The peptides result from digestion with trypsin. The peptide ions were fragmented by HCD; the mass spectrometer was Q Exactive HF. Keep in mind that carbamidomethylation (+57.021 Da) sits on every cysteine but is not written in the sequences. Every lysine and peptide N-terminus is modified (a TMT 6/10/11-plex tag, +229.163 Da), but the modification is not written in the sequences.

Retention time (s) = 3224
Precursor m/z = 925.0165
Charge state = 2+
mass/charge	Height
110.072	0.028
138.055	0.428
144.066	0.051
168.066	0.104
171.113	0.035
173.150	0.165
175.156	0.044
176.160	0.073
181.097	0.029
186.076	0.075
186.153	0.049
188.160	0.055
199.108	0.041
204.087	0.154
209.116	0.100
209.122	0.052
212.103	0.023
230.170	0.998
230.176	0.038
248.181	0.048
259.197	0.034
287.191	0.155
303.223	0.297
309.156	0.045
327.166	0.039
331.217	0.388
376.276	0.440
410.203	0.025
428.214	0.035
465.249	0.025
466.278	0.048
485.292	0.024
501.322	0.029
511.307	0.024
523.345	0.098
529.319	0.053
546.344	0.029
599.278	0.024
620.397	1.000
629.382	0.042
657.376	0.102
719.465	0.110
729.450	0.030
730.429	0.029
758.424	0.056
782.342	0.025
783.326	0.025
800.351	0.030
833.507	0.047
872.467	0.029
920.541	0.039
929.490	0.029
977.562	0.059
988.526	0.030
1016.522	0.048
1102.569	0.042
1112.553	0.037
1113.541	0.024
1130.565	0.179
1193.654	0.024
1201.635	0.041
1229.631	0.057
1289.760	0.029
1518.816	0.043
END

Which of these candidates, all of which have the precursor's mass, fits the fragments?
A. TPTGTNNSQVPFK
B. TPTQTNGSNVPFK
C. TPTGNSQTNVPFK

Choose B, TPTQTNGSNVPFK. Matched fragment ions of the b and y series: 9 for A, 17 for B and 11 for C.

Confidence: 99%
Ions assigned:
- 171.113: internal PT-CO
- 181.097: internal PT-H2O
- 199.108: internal PT
- 230.170: whole tag
- 303.223: a1
- 309.156: internal PTQ-H2O
- 327.166: internal PTQ
- 331.217: b1
- 376.276: y1
- 428.214: internal PTQT
- 501.322: a3
- 511.307: b3-H2O
- 523.345: y2
- 529.319: b3
- 599.278: internal PTQTNG
- 620.397: y3
- 629.382: a4
- 657.376: b4
- 719.465: y4
- 730.429: a5
- 758.424: b5
- 833.507: y5
- 872.467: b6
- 920.541: y6
- 929.490: b7
- 977.562: y7
- 988.526: a8
- 1016.522: b8
- 1102.569: a9
- 1112.553: b9-H2O
- 1113.541: b9-NH3
- 1130.565: b9
- 1201.635: a10
- 1229.631: b10
- 1518.816: y12